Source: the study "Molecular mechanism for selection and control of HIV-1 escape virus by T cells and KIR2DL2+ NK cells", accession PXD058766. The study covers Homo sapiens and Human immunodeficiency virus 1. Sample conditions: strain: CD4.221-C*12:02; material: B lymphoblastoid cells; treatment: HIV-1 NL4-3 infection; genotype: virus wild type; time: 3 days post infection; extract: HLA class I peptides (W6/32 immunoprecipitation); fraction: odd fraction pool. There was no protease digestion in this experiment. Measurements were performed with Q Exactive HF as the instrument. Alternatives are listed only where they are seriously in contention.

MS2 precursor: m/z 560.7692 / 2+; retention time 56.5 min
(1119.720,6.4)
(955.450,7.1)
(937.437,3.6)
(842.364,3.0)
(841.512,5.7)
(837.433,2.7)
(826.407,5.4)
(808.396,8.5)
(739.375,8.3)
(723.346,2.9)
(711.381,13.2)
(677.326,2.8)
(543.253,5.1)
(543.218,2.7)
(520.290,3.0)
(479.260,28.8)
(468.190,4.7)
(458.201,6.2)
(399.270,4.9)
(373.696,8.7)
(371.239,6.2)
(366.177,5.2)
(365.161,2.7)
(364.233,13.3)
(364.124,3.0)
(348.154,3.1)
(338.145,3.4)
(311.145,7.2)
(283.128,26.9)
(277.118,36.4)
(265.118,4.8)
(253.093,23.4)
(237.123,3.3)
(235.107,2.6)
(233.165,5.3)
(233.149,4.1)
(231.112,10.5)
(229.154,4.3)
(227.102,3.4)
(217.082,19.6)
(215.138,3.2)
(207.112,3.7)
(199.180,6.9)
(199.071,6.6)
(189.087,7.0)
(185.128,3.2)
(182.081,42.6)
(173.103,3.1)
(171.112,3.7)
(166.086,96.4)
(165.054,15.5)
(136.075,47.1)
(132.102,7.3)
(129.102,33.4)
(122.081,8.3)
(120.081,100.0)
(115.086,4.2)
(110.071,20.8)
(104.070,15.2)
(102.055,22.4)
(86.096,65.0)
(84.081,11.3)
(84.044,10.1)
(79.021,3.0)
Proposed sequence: IIHDPYSEF
Conf.: high, 99%
Elemental formula: C53H73N11O16
Calculated mass: 1119.5237 Da
Matched intensity: 65%
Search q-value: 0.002
Source protein: Gamma-tubulin complex component 2 (TUBGCP2, Q9BSJ2)
Position in protein: 399-407
Protein's organism: Homo sapiens
Measured neutral mass: 1119.524 Da
Residues the ladder does not order: I1-H3, P5-Y6
Annotation:
166.086: y1
364.233: b3
479.260: b4
739.375: b6
826.407: b7
955.450: b8
277.118: y2-H2O
808.396: b7-H2O
937.437: b8-H2O
199.180: a2
711.381: a6
189.087: internal SE-CO
199.071: internal SE-H2O
217.082: internal SE
253.093: internal HD
348.154: internal PYS
366.177: internal IHD
84.044: Imm-E-H2O
86.096: Imm-L/I
102.055: Imm-E
110.071: Imm-H
120.081: Imm-F
136.075: Imm-Y